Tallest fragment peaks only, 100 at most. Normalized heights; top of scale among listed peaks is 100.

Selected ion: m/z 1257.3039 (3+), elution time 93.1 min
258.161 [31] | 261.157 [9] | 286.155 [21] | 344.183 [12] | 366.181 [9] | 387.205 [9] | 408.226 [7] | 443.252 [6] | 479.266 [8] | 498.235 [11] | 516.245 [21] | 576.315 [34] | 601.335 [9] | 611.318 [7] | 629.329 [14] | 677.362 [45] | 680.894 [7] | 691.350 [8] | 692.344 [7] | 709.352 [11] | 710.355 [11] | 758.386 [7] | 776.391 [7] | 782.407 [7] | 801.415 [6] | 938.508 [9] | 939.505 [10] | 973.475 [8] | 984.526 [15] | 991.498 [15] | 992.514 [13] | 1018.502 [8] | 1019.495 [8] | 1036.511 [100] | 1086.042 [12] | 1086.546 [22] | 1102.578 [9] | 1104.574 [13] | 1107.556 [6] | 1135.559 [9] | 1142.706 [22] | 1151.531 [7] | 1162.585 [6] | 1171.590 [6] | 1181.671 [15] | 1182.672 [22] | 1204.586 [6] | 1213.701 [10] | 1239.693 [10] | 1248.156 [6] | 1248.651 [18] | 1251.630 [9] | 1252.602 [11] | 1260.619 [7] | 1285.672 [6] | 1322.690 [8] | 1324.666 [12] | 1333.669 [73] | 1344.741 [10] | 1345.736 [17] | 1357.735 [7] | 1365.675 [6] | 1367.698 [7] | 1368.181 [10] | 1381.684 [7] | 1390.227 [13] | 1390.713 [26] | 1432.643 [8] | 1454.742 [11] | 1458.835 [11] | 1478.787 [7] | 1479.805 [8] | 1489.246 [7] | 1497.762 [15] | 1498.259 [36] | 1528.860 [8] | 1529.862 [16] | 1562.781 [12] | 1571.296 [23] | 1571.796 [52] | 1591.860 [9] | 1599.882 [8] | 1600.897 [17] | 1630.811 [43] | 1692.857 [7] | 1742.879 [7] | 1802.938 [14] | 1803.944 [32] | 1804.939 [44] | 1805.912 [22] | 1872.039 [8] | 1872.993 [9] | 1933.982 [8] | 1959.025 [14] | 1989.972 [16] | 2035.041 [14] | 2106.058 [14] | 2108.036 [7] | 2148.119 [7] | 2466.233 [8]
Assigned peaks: [(258.161, "a2"), (261.157, "y2"), (286.155, "b2"), (344.183, "internal TEI"), (387.205, "b3"), (408.226, "y3"), (443.252, "internal VTEI"), (479.266, "y4"), (498.235, "b4-H2O"), (516.245, "b4"), (576.315, "y5"), (601.335, "a5"), (611.318, "b5-H2O"), (629.329, "b5"), (677.362, "y6"), (758.386, "b6-H2O"), (776.391, "b6"), (973.475, "b8-H2O"), (991.498, "b8"), (1018.502, "y9-H2O"), (1019.495, "y9-NH3"), (1036.511, "y9"), (1086.042, "y19²⁺"), (1086.546, "b9-H2O"), (1104.574, "b9"), (1151.531, "y10"), (1162.585, "y21-NH3²⁺"), (1251.630, "parent-NH3³⁺"), (1252.602, "y11"), (1324.666, "y24-H2O²⁺"), (1333.669, "y24²⁺"), (1365.675, "y12"), (1367.698, "b24²⁺"), (1381.684, "y25-NH3²⁺"), (1390.227, "y25²⁺"), (1489.246, "y27-NH3²⁺"), (1497.762, "y27²⁺"), (1498.259, "y27²⁺+i"), (1562.781, "y28-NH3²⁺"), (1571.296, "y28²⁺"), (1571.796, "y28²⁺+i"), (1742.879, "y31²⁺")]
Putative peptide: WVTEIFSQIPNNGLPRPNFGHLTDPFDTPAFNK
Match confidence: very strong
Other contenders: none
Molecular formula: C175H253N45O49; Calculated mass: 3768.8689 Da; Mass error: +5.6 ppm; Intensity explained: 51%

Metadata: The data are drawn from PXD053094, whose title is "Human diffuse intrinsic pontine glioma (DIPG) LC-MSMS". The sample was prepared from Homo sapiens. Recorded for this sample: material: anti-Flag immunoprecipitate from whole-cell lysate; extract: Flag affinity pull-down, SDS-PAGE gel bands. Proteolysis was carried out with trypsin. Acquired on Q Exactive HF with HCD.